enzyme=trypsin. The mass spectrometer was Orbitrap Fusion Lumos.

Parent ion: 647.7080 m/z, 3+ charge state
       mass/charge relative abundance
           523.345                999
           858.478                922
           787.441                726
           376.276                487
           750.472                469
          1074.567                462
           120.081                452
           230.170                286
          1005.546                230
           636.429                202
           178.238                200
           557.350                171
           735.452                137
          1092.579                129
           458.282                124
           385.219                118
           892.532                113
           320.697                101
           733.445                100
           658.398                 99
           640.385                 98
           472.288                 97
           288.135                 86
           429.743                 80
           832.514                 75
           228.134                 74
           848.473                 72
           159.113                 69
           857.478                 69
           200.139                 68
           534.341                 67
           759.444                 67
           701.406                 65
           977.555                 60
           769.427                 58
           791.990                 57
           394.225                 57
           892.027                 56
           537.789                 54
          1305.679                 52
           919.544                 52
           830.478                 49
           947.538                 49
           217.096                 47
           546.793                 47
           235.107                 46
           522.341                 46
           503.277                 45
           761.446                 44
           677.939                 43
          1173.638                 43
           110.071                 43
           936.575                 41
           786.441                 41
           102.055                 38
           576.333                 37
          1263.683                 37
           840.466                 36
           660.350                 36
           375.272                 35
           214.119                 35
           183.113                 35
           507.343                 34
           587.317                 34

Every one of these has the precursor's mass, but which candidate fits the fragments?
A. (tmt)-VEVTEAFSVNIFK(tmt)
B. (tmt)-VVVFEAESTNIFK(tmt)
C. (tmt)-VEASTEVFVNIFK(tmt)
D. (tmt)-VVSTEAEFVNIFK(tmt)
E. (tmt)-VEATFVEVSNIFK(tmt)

A, namely (tmt)-VEVTEAFSVNIFK(tmt).

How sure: near certain
Fragment assignments: E immonium at 102.055, F immonium at 120.081, int(NI-28) at 200.139, int(VN) at 214.119, int(FS-18) at 217.096, int(NI) at 228.134, whole tag at 230.170, int(FS) at 235.107, y1 at 376.276, b2 at 458.282, y2 at 523.345, b3 at 557.350, y3 at 636.429, b4-18 at 640.385, b4 at 658.398, y4-17 at 733.445, y4 at 750.472, a5 at 759.444, b5-18 at 769.427, b5 at 787.441, a6 at 830.478, y5-17 at 832.514, b6-18 at 840.466, b6 at 858.478, y6-17 at 919.544, y6 at 936.575, a7 at 977.555, b7 at 1005.546, b8-18 at 1074.567, b8 at 1092.579, b9-18 at 1173.638, b10 at 1305.679